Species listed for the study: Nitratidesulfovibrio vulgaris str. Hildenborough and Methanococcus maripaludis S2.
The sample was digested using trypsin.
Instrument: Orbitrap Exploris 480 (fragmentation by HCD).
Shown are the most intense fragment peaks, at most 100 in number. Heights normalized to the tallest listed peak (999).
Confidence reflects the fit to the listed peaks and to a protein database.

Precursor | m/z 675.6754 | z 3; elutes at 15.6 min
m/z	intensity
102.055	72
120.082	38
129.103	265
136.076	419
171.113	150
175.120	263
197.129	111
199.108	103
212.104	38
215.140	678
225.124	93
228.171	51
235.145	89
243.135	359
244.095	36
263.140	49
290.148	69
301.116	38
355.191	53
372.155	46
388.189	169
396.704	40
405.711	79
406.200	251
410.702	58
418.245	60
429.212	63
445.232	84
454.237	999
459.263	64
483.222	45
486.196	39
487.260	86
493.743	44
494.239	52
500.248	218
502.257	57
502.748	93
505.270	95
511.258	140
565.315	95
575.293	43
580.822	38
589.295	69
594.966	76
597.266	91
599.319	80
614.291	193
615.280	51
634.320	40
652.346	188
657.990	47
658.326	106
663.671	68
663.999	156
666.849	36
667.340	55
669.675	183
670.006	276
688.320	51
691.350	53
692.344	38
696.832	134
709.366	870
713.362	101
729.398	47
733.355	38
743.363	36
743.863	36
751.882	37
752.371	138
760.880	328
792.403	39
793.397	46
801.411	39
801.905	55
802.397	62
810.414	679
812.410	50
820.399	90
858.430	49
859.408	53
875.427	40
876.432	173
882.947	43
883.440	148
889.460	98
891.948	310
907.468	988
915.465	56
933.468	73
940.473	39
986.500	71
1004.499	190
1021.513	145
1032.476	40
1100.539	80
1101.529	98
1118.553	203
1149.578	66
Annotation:
y1 175.120
y2 290.148
y3 418.245
y4 565.315
y5 652.346
y6 709.366
y6^2+ 355.191
y7 810.414
y7^2+ 405.711
y8 907.468
y8^2+ 454.237
y9 1021.513
y9^2+ 511.258
y11 1149.578
y11^2+ 575.293
y13^2+ 696.832
y14^2+ 760.880
y16^2+ 891.948
y16^3+ 594.966
b2 243.135
b3 406.200
b4 505.270
b8 933.468
b9 1004.499
b10 1118.553
y6-18 691.350
y6-17 692.344
y7-18 792.403
y7-18^2+ 396.704
y8-18 889.460
y8-18^2+ 445.232
y9-18^2+ 502.257
y9-17^2+ 502.748
y13-17^2+ 688.320
y14-18^2+ 751.882
y14-17^2+ 752.371
y15-18^2+ 801.411
y15-17^2+ 801.905
y16-18^2+ 882.947
y16-17^2+ 883.440
b2-18 225.124
b3-18 388.189
b4-18 487.260
b6-18 729.398
b8-18 915.465
b9-18 986.500
b9-17^2+ 494.239
b10-18 1100.539
b10-17 1101.529
a1 102.055
a2 215.140
precursor-18^3+ 669.675
precursor-17^3+ 670.006
int(PT-28) 171.113
int(PT) 199.108
int(NP) 212.104
int(VK) 228.171
int(YV-28) 235.145
int(NE) 244.095
int(YV) 263.140
int(NEG) 301.116
int(NEGA) 372.155
int(KNEG) 429.212
imm. F 120.082
imm. Y 136.076
Best candidate: ELYVKNEGANPTGSFKDR [almost certain, 99%]
Modified residues: none; Chemical formula: C88H137N25O30; Mass error: +4.0 ppm; Explained intensity: 80%; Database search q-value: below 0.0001; Precursor neutral mass: 2024.004 Da